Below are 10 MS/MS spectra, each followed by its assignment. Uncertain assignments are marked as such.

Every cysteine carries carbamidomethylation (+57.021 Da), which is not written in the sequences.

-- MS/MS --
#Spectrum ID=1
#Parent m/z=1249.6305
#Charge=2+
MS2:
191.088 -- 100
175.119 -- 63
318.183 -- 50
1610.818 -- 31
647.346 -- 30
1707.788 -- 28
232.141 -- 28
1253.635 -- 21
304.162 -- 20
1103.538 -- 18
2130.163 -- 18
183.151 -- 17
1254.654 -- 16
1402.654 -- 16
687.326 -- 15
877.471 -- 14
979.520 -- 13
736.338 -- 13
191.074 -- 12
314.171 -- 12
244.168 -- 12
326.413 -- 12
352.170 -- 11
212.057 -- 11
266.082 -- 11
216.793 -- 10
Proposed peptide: AVFIVDQNNEIQFTMVTAGSVGR via the M+2 peak - 0.60 or AVFIVDQNN(deam)EIQFTMVTAGSVGR via the M+1 peak - 0.15 or AVFIVDQN(deam)NEIQFTMVTAGSVGR via the M+1 peak - 0.10
Deamidation and a 13C precursor both add about 1 Da.
Fragment ions, taking the likeliest candidate: 175.119: y1; 232.141: y2; 318.183: b3; 647.346: y7; 877.471: y9; 1253.635: y12

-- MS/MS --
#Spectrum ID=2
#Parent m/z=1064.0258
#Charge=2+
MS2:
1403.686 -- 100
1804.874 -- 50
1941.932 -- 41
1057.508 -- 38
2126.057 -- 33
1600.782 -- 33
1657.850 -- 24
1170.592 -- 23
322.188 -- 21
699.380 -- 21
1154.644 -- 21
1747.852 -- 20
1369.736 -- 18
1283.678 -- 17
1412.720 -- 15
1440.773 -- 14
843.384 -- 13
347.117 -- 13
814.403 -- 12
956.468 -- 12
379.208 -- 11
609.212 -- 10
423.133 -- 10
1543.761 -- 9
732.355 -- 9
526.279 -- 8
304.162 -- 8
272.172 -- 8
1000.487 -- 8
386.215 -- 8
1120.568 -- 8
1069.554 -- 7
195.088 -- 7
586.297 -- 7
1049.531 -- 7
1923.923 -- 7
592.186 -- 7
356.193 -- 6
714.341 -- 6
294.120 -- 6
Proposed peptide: IAHGFGMELLGWDIAENPR via the M+1 peak - 0.99
Theoretical neutral mass: 2125.0415 Da
Fragment ions: 195.088: int(HG); 272.172: y2; 322.188: b3; 379.208: b4; 386.215: y3; 526.279: b5; 586.297: y5; 699.380: y6; 714.341: b7; 814.403: y7; 843.384: b8; 956.468: b9; 1000.487: y8; 1057.508: y9; 1069.554: b10; 1170.592: y10; 1283.678: y11; 1412.720: y12; 1543.761: y13; 1600.782: y14; 1747.852: y15; 1804.874: y16; 1923.923: y17-H2O; 1941.932: y17; 2126.057: precursor

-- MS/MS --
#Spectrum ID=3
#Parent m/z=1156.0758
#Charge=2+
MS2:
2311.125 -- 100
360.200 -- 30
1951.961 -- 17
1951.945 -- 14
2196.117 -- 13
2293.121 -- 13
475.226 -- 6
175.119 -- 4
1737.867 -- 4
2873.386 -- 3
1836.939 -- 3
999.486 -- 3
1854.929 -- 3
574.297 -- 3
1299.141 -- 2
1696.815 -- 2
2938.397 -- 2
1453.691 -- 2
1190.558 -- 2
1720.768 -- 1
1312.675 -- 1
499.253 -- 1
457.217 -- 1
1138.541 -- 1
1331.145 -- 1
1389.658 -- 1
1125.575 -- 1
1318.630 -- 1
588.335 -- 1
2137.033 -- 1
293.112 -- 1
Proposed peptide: DLAQAVSGVWERPAQEVN(deam)GQR - 0.90
Theoretical neutral mass: 2310.1353 Da
Fragment ions: 175.119: y1; 360.200: y3; 457.217: y4-H2O; 475.226: y4; 499.253: b5; 574.297: y5; 999.486: y9; 1312.675: b12; 1453.691: y12-NH3; 1696.815: y15-NH3; 1737.867: b16; 1836.939: b17; 1951.945: b18; 2137.033: b20; 2196.117: y20

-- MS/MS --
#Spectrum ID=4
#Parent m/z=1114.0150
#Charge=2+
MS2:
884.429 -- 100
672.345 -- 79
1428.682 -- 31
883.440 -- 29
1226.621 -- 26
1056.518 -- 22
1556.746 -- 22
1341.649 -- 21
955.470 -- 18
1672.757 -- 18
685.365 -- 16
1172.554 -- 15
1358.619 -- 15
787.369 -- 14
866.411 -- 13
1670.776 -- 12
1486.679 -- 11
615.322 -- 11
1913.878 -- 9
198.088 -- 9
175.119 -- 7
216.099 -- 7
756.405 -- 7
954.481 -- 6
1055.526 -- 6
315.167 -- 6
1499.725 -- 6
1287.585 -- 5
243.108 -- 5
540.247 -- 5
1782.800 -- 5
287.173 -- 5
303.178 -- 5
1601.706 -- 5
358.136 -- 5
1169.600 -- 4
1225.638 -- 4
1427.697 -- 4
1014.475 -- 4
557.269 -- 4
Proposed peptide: GSAVNQDGASNGLTAPN(deam)GPSQQR - 0.98
Theoretical neutral mass: 2226.0261 Da
Fragment ions: 175.119: y1; 198.088: b3-H2O; 216.099: b3; 243.108: int(NQ); 287.173: a4; 303.178: y2; 315.167: b4; 358.136: int(NQD); 540.247: b6-NH3; 557.269: b6; 615.322: y5; 672.345: y6; 787.369: y7; 866.411: y8-H2O; 884.429: y8; 955.470: y9; 1056.518: y10; 1169.600: y11; 1226.621: y12; 1427.697: y14; 1670.776: y17

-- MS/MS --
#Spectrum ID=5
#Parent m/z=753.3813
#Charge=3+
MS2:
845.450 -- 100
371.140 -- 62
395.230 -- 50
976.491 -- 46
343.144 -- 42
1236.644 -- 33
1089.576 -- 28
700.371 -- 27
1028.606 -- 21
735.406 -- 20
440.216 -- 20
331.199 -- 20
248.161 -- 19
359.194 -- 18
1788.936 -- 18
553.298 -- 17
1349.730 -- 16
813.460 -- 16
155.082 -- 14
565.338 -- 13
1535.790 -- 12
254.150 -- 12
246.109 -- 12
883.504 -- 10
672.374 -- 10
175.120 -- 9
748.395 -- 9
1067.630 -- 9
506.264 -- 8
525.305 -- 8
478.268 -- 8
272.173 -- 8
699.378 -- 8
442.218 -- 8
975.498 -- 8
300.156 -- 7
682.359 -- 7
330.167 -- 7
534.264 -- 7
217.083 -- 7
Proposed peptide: CN(-nh3)LVPGVGELFIMPTLTNSGR - 0.75
Fragment ions: 155.082: int(PG); 175.120: y1; 254.150: int(VPG); 300.156: int(GEL); 343.144: a3; 371.140: b3; 440.216: int(PGVGE); 534.264: y5; 553.298: int(PGVGEL); 748.395: y7; 845.450: y8; 976.491: y9; 1089.576: y10; 1236.644: y11; 1349.730: y12; 1535.790: y14; 1788.936: y17

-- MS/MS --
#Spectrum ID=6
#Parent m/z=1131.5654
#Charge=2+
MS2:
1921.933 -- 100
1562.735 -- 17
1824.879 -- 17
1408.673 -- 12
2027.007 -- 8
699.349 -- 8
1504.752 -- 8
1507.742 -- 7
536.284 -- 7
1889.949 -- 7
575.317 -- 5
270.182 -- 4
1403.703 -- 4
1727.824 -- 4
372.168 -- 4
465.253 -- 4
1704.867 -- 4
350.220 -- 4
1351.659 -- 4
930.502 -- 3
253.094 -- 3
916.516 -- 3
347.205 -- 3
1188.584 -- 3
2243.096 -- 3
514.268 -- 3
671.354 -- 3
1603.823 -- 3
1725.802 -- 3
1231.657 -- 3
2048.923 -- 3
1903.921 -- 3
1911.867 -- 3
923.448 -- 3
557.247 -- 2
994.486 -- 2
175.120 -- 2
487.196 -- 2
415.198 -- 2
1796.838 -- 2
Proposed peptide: YAHGGATVTGDTVDLLDLDATR via the M+1 peak - 0.90
Theoretical neutral mass: 2260.0972 Da
Fragment ions: 175.120: y1; 347.205: y3; 372.168: b3; 557.247: b6; 575.317: y5; 916.516: y8; 1231.657: y11; 1403.703: y13; 1504.752: y14; 1603.823: y15; 1704.867: y16; 1889.949: y19; 2027.007: y20
Likely also present: LVGAPPGYVGYEEGGQLTEAVR [z=2] - 270.182: b3; 930.502: y9; 1188.584: y11; 1351.659: y12; 1408.673: y13; 1507.742: y14; 1727.824: y16; 1824.879: y17; 1921.933: y18

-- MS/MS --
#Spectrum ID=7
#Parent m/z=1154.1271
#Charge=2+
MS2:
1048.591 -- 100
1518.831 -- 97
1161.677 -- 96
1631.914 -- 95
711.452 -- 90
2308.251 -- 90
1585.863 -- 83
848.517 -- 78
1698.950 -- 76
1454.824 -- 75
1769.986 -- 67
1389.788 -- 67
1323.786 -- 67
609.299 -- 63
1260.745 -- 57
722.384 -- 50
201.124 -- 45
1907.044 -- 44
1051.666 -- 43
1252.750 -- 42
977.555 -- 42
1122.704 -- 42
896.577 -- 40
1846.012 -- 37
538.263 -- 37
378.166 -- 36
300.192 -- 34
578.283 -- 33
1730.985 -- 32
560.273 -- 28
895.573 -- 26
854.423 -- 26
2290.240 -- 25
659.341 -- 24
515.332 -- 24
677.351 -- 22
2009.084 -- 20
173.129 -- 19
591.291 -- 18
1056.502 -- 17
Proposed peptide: ESAIHALMMAEAGVPVLAGLVAR via the M+1 peak - 0.90
Theoretical neutral mass: 2305.2286 Da
Fragment ions: 515.332: y5; 538.263: b5; 591.291: b6-H2O; 609.299: b6; 722.384: b7; 895.573: y9; 896.577: y9 iso1; 1051.666: y11; 1122.704: y12

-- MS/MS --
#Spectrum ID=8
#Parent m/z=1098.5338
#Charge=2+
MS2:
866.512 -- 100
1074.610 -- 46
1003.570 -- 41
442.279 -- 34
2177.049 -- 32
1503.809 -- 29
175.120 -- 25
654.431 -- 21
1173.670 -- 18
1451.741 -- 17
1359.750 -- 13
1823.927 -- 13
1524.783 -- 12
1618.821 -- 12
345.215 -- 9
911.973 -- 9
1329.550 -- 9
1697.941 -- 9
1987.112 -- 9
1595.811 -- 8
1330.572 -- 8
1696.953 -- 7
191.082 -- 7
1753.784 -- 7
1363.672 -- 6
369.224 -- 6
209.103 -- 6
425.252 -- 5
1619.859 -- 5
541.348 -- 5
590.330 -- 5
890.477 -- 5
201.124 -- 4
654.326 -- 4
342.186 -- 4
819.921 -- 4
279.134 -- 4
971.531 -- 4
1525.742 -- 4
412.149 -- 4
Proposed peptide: EAGDGFDGSWVAHPDLVPVAR via the M+1 peak - 0.99
Theoretical neutral mass: 2194.0443 Da
Fragment ions: 175.120: y1; 209.103: int(AH); 412.149: b5-H2O; 425.252: y4-NH3; 442.279: y4; 541.348: y5; 654.431: y6; 866.512: y8; 911.973: y17++; 1003.570: y9; 1074.610: y10; 1173.670: y11; 1329.550: b13; 1359.750: y12; 1503.809: y14; 1618.821: y15; 1753.784: b17

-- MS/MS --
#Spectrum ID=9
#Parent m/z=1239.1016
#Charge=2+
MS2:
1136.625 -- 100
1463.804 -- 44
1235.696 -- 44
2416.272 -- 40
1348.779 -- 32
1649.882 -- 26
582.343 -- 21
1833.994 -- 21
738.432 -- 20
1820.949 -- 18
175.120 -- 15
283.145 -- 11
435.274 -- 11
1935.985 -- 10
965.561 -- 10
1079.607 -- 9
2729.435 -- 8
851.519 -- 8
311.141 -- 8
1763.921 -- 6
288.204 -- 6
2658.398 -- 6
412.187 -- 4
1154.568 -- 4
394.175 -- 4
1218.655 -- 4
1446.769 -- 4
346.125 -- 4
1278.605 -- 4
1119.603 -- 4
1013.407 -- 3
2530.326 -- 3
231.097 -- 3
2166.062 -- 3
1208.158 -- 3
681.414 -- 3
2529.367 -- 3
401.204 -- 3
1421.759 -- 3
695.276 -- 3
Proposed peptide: FYTEDGNWDLVGNNLGVFFIR via the M+1 peak - 0.99
Theoretical neutral mass: 2475.1859 Da
Fragment ions: 175.120: y1; 231.097: int(TE); 283.145: a2; 288.204: y2; 311.141: b2; 346.125: int(TED); 394.175: b3-H2O; 412.187: b3; 435.274: y3; 582.343: y4; 681.414: y5; 695.276: b6-H2O; 738.432: y6; 851.519: y7; 965.561: y8; 1013.407: b8; 1079.607: y9; 1119.603: y10-NH3; 1136.625: y10; 1235.696: y11; 1348.779: y12; 1446.769: y13-NH3; 1463.804: y13; 1649.882: y14; 1763.921: y15; 1820.949: y16; 1935.985: y17; 2166.062: y19

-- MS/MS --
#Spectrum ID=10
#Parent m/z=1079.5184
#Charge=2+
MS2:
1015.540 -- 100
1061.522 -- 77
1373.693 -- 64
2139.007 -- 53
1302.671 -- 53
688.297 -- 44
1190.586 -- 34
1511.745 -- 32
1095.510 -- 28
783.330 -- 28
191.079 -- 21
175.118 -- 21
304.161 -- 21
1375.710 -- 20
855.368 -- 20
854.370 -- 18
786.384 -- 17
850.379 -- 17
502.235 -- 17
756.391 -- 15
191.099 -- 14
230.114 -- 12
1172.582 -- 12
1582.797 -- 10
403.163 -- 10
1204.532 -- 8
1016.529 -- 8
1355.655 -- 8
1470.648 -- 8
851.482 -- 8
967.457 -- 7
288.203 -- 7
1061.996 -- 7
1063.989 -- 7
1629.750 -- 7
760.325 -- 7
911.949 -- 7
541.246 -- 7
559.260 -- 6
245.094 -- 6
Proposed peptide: STEQEAHALQGTQETQEIR via the M+2 peak - 0.90
Theoretical neutral mass: 2155.0142 Da
Fragment ions: 175.118: y1; 288.203: y2; 783.330: b7; 854.370: b8; 855.368: b8 iso1; 967.457: b9; 1061.522: y9; 1095.510: b10; 1302.671: y11; 1373.693: y12

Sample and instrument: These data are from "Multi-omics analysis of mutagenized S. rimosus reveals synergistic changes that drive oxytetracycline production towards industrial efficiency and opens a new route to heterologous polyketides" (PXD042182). The origin of the sample is Streptomyces rimosus subsp. rimosus. The proteins were cleaved with trypsin. MS instrument: Q Exactive HF. The peak lists were processed by MaxQuant, which moves fragments of known charge to their 1+ m/z.